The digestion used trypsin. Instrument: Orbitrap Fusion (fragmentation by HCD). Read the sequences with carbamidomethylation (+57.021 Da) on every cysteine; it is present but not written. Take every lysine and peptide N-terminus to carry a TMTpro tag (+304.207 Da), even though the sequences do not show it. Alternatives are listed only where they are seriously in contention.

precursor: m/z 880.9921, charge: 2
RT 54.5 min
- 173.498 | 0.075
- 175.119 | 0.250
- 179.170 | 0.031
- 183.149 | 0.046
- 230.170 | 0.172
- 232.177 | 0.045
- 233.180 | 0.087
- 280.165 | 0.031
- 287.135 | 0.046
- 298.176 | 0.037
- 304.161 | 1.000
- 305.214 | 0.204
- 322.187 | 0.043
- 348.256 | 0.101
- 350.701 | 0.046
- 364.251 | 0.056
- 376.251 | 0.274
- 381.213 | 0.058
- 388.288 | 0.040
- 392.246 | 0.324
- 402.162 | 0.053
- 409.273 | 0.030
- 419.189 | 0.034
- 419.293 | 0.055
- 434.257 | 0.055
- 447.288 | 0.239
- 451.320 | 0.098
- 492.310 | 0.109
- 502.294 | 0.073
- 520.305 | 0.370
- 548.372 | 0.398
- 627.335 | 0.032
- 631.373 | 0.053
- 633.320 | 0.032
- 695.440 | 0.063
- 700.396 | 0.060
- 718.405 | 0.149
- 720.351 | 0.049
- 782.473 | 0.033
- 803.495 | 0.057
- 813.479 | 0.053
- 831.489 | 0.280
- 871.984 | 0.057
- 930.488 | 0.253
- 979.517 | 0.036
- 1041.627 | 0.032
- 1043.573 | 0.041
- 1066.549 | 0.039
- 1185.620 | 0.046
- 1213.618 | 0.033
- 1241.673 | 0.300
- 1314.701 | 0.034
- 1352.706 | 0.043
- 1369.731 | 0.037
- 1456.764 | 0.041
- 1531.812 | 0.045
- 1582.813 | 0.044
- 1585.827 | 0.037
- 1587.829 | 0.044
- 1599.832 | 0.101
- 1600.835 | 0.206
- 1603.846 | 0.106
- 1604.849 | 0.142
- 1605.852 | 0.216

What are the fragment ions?
y2 = 304.16, b2 = 520.31, b1 = 392.25, y11 = 1241.67, b5 = 831.49, y8 = 930.49, y1 = 175.12, whole tag = 305.21, b4 = 718.41, a2 = 492.31, b2-18 = 502.29, b4-18 = 700.40, precursor-18^2+ = 871.98, a5 = 803.50, a1 = 364.25, b5-18 = 813.48, y3-17 = 402.16, y6 = 720.35, y2-17 = 287.14, y12-17 = 1352.71, y9 = 1043.57, int(PIS) = 298.18, y12 = 1369.73, y3 = 419.19, y5 = 633.32, int(PISTID) = 627.34, b7 = 1041.63, int(PIS-18) = 280.17

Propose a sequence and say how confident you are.
- SQPTLPISTIDER, near certain